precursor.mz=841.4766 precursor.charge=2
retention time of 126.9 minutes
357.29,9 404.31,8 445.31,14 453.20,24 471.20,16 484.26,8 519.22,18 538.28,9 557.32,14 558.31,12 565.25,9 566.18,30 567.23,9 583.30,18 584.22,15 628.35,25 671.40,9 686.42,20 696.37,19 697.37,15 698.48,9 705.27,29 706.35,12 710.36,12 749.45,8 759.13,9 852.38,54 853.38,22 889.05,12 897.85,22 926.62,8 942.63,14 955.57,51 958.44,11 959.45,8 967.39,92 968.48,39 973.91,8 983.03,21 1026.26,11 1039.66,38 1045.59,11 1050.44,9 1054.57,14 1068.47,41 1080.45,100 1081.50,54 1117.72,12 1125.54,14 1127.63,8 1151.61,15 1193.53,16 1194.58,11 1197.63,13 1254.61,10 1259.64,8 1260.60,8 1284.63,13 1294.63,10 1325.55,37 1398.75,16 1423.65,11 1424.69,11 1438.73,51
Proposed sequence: LAVNSELEVVAEAIPK
Estimated probability: 75%
Could also be: LAVNSELEVVAEALPK (prob. 20%)
Observed mass: 1680.939 Da
Annotation for the first candidate:
- y3, 357.29
- y5, 557.32
- y6, 628.35
- b7-NH3 or y7-NH3, 710.36
- y14^2, 749.45
- y9, 955.57
- b10, 1054.57
- y10, 1068.47
- b11, 1125.54
- y11, 1197.63
- b12, 1254.61
- y12, 1284.63
- b13, 1325.55
- y13, 1398.75
- b14, 1438.73

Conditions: Conditions of this sample: organism: Bdellovibrio bacteriovorus; material: cells; extract: sucrose gradient top fraction (soluble cytosolic proteins); method: LTQ Orbitrap Velos, CID, 120 min stepped gradient. Proteins were cut into peptides with trypsin. The fragments were produced by CID. The fragment scans are low resolution (about ±0.5 m/z).